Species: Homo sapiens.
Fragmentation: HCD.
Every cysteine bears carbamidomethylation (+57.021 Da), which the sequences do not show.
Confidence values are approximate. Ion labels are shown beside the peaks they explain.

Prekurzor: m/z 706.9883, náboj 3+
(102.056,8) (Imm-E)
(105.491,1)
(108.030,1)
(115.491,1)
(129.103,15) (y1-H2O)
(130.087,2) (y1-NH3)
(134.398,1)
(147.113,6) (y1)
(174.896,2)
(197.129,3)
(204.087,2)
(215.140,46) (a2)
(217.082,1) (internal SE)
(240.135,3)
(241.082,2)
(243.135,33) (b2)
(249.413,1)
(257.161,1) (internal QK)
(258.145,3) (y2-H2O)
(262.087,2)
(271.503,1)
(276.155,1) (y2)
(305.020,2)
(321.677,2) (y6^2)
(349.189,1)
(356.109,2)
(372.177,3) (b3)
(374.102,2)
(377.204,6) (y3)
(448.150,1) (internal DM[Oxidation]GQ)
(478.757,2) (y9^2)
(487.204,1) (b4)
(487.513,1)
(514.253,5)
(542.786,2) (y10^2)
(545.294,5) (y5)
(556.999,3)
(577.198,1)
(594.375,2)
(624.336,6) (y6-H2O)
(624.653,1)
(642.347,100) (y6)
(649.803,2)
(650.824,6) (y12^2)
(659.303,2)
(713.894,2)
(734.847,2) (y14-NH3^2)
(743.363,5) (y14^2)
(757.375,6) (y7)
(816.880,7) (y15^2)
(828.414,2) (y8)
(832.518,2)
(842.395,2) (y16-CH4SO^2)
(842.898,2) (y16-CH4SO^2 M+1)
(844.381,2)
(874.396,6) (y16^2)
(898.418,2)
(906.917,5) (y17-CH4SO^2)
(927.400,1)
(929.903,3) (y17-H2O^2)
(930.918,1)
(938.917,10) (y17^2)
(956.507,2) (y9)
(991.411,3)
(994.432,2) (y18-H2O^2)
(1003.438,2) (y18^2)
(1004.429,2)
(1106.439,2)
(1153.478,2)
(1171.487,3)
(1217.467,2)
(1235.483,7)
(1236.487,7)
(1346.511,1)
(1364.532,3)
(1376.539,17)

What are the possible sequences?
LEEDM[Oxidation]GQSEQKADPPATEK
Match probability: 99%

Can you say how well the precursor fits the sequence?
The error is +0.4 ppm, given a calculated m/z of 706.9880.

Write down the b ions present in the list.
b2, b3 and b4.